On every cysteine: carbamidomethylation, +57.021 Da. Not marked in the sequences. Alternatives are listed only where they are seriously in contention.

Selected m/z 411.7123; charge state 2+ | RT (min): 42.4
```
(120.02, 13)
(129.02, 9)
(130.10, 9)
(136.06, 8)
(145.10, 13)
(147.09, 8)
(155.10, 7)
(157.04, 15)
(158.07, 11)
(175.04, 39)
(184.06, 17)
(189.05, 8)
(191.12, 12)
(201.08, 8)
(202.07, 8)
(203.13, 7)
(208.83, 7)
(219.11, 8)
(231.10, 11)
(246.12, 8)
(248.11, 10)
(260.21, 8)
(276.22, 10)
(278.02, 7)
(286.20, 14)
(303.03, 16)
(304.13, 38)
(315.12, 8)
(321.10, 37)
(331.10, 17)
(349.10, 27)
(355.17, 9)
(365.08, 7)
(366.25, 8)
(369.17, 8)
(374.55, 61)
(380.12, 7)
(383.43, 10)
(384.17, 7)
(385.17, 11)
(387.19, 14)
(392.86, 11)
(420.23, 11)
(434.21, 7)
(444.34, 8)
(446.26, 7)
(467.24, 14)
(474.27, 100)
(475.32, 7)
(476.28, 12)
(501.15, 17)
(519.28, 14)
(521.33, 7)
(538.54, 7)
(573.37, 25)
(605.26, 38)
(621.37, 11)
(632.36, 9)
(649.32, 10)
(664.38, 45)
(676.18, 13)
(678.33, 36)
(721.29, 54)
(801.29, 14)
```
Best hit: GSGFAVER [confident, 99%]
Calculated monoisotopic mass: 821.4032 Da; Matched intensity: 38%; Cleavages seen: 6 of 7; Precursor neutral mass: 821.410 Da
Peaks accounted for:
ion	m/z
F immonium	120.02
b2	145.10
y1-H2O	157.04
y1	175.04
b3-H2O	184.06
b3	202.07
y2	304.13
b4-H2O	331.10
b4	349.10
y3-H2O	385.17
b5	420.23
y4	474.27
y4 iso1	475.32
b6-H2O	501.15
b6	519.28
y5	621.37
y6	678.33

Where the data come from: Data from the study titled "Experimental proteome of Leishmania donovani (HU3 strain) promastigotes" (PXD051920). This one is from Leishmania donovani. Recorded for this sample: strain: HU3; material: promastigote cells; time: mid-logarithmic growth phase; medium: RPMI with 10% fetal bovine serum and hemin. The protein sample was treated with trypsin for digestion. Mass spectrometer: LTQ Orbitrap Velos. Fragment masses are of low resolution, good to about 0.5 m/z.